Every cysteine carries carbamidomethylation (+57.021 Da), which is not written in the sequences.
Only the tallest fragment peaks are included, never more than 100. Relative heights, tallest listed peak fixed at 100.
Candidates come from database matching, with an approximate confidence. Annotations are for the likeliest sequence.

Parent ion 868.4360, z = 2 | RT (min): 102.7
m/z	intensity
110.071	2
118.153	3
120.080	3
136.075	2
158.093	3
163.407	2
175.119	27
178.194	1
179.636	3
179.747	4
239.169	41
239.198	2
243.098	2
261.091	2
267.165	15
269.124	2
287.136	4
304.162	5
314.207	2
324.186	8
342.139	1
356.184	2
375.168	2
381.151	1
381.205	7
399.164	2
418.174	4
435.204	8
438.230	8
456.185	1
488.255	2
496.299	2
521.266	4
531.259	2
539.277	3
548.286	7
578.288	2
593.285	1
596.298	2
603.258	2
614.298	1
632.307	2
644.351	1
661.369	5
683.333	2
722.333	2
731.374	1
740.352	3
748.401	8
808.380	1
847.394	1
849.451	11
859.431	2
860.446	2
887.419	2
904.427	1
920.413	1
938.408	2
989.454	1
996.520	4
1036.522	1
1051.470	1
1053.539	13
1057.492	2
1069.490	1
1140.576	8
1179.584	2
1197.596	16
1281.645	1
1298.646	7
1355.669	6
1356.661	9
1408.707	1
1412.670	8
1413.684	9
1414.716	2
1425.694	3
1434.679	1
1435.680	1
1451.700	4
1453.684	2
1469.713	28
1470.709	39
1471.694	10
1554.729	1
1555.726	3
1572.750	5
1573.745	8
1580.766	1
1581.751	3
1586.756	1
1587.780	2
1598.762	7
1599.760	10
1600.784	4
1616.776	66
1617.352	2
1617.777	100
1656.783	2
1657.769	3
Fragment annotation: {"120.080": "imm F", "158.093": "y1-NH3", "175.119": "y1", "239.169": "a2", "261.091": "ME internal", "267.165": "b2", "287.136": "y2-NH3", "304.162": "y2", "314.207": "SLL internal", "324.186": "b3", "381.205": "b4", "418.174": "y3-NH3", "435.204": "y3", "438.230": "b5", "521.266": "b6-H2O", "531.259": "y4-NH3", "539.277": "b6", "548.286": "y4", "578.288": "b7-H2O", "596.298": "b7", "644.351": "y5-NH3", "661.369": "y5", "683.333": "b8", "722.333": "b9-H2O", "731.374": "y6-NH3", "740.352": "b9", "748.401": "y6", "849.451": "y7", "859.431": "p-H2O²⁺", "887.419": "b10", "996.520": "y8", "1036.522": "y9-NH3", "1053.539": "y9", "1057.492": "b12-H2O", "1140.576": "y10", "1179.584": "y11-H2O", "1197.596": "y11", "1298.646": "y12", "1355.669": "y13", "1356.661": "y13 13C", "1412.670": "y14", "1413.684": "y14 13C", "1414.716": "b15-H2O", "1451.700": "y15-H2O", "1469.713": "y15", "1470.709": "y15 13C", "1598.762": "y16-H2O", "1599.760": "y16-NH3", "1616.776": "y16", "1617.777": "y16 13C"}
Possible peptides:
* [+32.0564]-SFGGGTGSGFTSLLMER | fairly confident
Modifications: a deuterated dimethyl label on the N-terminus | Mass error: +1.5 ppm | Cleavages seen: 16 of 16 | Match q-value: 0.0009

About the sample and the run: The biological material was derived from Mus musculus. Sample conditions: strain: C57BL/6; material: primary cortical neurons (embryonic, 7 days in vitro); medium: neurobasal medium with B27; extract: N-terminal peptide enrichment (TAILS); fraction: fraction 2. Protein cleavage by trypsin. MS2 spectra: HCD, acquired on LTQ Orbitrap.